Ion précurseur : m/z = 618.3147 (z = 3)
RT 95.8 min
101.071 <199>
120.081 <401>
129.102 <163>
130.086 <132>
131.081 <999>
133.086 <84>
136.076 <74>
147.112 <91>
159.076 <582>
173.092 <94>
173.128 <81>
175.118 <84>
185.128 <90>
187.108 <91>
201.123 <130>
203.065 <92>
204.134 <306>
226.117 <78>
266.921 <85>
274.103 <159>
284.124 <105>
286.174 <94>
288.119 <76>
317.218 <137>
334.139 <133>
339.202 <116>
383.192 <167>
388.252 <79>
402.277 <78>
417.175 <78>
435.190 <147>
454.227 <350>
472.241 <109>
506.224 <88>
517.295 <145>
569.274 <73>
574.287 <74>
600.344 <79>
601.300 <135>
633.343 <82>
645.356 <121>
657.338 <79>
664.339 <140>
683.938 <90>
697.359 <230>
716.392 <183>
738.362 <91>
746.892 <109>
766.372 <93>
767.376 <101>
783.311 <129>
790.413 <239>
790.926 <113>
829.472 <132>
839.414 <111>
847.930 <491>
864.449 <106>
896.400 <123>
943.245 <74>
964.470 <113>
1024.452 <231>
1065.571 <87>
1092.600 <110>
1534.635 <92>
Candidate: SADSVETALQIAQEALGK plus a sodium ion in place of a proton (+21.982 Da), site not determined
Probability correct: 90%
Alternative assignments: none close
Annotation:
mz,ion
101.07,Q immonium
129.10,y1-H2O
130.09,y1-NH3
131.08,a2
147.11,y1
159.08,b2
173.09,int TA
185.13,int AL
187.11,y2-NH3
203.07,int DS
204.13,y2
274.10,b3
286.17,int TAL
317.22,y3
388.25,y4
517.30,y5
645.36,y6
716.39,y7
783.31,b8
790.41,y15++
829.47,y8
839.41,y16-NH3++
847.93,y16++
896.40,b9
1024.45,b10

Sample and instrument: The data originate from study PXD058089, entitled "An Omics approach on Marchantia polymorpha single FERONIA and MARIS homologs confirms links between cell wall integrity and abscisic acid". The biological source of the sample is Marchantia polymorpha. Experimental condition: run type: fraction series; material: thallus with rhizoids; pooled conditions: Tak-1, Tak-2, Mpfer-1, Mpmri-1; extract: strong cation exchange fractionation; fraction: SCX fraction 6. The peptides result from digestion with trypsin. Instrument = Q Exactive Plus; fragmentation = HCD.